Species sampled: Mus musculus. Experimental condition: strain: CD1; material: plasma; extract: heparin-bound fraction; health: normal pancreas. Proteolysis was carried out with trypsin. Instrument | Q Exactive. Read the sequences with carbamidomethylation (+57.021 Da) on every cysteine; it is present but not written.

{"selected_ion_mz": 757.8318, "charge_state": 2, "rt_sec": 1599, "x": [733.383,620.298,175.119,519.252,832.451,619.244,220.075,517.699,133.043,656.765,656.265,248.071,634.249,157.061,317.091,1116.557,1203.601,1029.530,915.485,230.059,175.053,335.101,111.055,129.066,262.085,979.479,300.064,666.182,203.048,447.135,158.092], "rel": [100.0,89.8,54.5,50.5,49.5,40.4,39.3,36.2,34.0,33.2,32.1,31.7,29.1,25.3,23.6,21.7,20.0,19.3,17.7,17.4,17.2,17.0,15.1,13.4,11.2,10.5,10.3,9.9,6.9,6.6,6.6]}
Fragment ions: 175.119 [y(1)], 519.252 [y(5)], 620.298 [y(6)], 733.383 [y(7)], 832.451 [y(8)], 979.479 [y(9)], 248.071 [b(2)], 335.101 [b(3)], 158.092 [y(1)-NH3], 915.485 [y(9)-CH4SO], 1029.530 [y(10)-CH4SO], 1116.557 [y(11)-CH4SO], 1203.601 [y(12)-CH4SO], 230.059 [b(2)-H2O], 317.091 [b(3)-H2O], 666.182 [b(6)-NH3], 133.043 [a(1)], 220.075 [a(2)], 262.085 [internal NM(+15.99)]
Candidates: {"CSSSNM(+15.99)VLTGSAER": 0.99}
Chemical formula: C57H99N19O25S2
Calculated monoisotopic mass: 1513.6501 Da
Precursor error: -0.7 ppm
Matched intensity: 70%
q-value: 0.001
Observed mass: 1513.649 Da